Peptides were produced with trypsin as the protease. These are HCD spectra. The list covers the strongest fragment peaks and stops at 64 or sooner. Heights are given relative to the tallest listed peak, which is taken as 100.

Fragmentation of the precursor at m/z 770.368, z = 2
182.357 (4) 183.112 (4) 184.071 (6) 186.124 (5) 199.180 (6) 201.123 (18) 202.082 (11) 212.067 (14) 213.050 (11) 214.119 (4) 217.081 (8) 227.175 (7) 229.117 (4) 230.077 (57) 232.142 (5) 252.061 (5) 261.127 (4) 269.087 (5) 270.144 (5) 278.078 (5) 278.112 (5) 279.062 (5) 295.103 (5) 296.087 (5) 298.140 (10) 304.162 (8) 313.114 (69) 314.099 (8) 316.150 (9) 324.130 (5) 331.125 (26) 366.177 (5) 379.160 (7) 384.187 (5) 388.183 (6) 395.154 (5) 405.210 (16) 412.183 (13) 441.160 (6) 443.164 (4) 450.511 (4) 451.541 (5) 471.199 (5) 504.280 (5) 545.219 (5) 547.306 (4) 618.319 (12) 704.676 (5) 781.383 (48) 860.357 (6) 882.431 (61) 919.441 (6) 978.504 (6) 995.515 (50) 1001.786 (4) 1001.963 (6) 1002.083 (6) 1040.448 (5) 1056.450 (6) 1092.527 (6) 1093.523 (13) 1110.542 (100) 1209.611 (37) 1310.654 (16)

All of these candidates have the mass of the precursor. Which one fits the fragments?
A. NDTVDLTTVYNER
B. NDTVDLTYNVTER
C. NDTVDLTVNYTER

NDTVDLTYNVTER, labeled B. The counts of b and y ions that match are 10 for A, 13 for B and 11 for C.

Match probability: 0.99
Peaks accounted for: y(2) 304.162, y(3) 405.210, y(4) 504.280, y(5) 618.319, y(6) 781.383, y(7) 882.431, y(8) 995.515, y(9) 1110.542, y(10) 1209.611, y(11) 1310.654, b(2) 230.077, b(3) 331.125, b(5) 545.219, y(3)-NH3 388.183, y(9)-H2O 1092.527, y(9)-NH3 1093.523, b(2)-H2O 212.067, b(2)-NH3 213.050, b(3)-H2O 313.114, b(3)-NH3 314.099, b(4)-H2O 412.183, a(2) 202.082, internal-TV-H2O 183.112, internal-NV-CO 186.124, internal-TV 201.123, internal-NV 214.119, internal-DT 217.081, internal-DL 229.117, internal-YN 278.112, internal-DTV-H2O 298.140, internal-DTV 316.150, internal-TYN 379.160